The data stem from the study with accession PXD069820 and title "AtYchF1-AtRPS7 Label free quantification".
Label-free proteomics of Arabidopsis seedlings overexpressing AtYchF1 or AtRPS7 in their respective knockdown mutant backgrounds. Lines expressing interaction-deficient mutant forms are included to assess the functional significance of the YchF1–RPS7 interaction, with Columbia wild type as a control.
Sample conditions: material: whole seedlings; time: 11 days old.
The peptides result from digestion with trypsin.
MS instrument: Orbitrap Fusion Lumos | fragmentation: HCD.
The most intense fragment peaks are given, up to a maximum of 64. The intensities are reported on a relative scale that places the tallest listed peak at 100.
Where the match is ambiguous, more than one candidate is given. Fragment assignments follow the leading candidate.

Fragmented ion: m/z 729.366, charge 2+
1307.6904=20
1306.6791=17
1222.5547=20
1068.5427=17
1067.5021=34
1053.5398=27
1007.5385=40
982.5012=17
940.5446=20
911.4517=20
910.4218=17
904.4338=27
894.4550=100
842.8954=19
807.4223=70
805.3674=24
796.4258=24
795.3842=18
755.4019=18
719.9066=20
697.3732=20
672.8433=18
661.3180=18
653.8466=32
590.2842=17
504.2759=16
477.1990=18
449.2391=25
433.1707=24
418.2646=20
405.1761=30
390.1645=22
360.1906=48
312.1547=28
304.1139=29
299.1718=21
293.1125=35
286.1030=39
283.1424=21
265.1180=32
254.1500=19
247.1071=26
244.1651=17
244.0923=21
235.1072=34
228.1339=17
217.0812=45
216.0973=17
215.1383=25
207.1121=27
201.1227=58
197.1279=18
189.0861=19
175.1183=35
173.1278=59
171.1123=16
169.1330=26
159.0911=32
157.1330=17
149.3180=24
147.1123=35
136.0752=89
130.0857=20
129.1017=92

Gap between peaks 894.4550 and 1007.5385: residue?
The gap amounts to 113.0835; the matching residue is leucine or isoleucine (L/I) at residue mass 113.0841.

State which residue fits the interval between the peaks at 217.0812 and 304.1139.
The match is serine (S): gap 87.0327, residue mass 87.0320.

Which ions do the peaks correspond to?
y1 147.1123, y4 418.2646, y7 807.4223, y8 894.4550, y9 1007.5385, y9^2+ 504.2759, b2 217.0812, b3 304.1139, y1-18 129.1017, y1-17 130.0857, b3-18 286.1030, b4-18 433.1707, a2 189.0861, int PYE 390.1645, int SPYE 477.1990, int PYEIAS 661.3180, immonium Y 136.0752

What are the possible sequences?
{"TDSFLSPYEIASK": "99%"}